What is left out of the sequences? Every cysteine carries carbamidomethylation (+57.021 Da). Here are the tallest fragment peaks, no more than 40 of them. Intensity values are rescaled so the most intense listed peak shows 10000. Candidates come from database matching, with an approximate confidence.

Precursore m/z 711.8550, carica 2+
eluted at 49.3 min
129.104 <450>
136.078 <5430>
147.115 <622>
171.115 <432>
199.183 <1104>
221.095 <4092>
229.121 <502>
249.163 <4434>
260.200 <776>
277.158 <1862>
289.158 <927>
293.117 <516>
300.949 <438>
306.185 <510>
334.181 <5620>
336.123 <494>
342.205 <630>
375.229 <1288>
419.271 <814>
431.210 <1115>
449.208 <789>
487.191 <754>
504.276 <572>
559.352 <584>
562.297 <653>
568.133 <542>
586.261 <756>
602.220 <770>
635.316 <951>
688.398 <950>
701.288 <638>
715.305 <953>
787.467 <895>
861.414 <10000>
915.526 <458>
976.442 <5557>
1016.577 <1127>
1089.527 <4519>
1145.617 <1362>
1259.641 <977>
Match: YGIIDPEMEVEK
Conf.: 0.99
Modifications: none
Molecular formula: C63H99N13O22S
Calculated monoisotopic mass: 1421.6748 Da
Precursor mass error: +14.5 ppm
Intensity explained: 70%
Bond coverage: 9 of 11
Protein match: UTP--glucose-1-phosphate uridylyltransferase (galU, A0A2R7ZYQ2)
Location: 169-180
Residues whose order the peaks leave open: P6-E7, V10-E11
Fragment annotation:
- y1 +K, 147.115
- y3 +VE, 375.229
- y4 +E, 504.276
- y5 +M, 635.316
- y7 +PE, 861.414
- y7 2+, 431.210
- y8 +D, 976.442
- y9 +I, 1089.527
- y11 +GI, 1259.641
- b2 +YG, 221.095
- b3 +I, 334.181
- b5 +ID, 562.297
- y1-H2O, 129.104
- a3, 306.185
- int(GI), 171.115
- int(ID), 229.121
- int(IID), 342.205
- int(PEME), 487.191
- int(PEMEV), 586.261
- int(PEMEVE), 715.305
- imm. Y, 136.078
Probably co-isolated: LYETQVELADLK/2 at m/z 711.39, with y2 260.200, b2 277.158, y5 559.352, y6 688.398, y7 787.467, y8 915.526, y9 1016.577, y10 1145.617

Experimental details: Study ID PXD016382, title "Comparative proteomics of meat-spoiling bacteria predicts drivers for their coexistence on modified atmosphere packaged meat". Experimental condition: material: bacterial cells; medium: meat simulation medium; time: exponential growth phase. The protease used was trypsin. Which instrument and fragmentation? Q Exactive HF-X and HCD.